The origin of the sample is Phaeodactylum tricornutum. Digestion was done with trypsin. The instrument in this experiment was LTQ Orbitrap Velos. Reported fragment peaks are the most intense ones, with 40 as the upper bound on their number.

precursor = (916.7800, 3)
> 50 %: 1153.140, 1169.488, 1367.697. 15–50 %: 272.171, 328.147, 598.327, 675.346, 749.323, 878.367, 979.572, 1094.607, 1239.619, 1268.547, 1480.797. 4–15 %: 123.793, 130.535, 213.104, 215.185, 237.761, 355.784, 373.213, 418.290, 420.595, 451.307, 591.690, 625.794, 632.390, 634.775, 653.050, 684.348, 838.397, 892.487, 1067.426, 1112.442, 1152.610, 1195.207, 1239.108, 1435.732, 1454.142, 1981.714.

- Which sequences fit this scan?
  [iTRAQ8plex]-IDVFSIDTGDIVGSFETC[Carbamidomethyl]N[Deamidated]TPR
Confidence: almost certain
Alternative assignments: none found

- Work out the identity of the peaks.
  1169.488 [y10], 1367.697 [b10], 979.572 [b6], 1268.547 [y11], 272.171 [y2], 878.367 [y7], 1480.797 [b11], 749.323 [y6], 1094.607 [b7], 373.213 [y3], 418.290 [b1], 634.775 [y11²⁺], 632.390 [b3]

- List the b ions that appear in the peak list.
  b1, b3, b6, b7, b10 and b11.

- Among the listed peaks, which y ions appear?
  y2, y3, y6, y7, y10 and y11.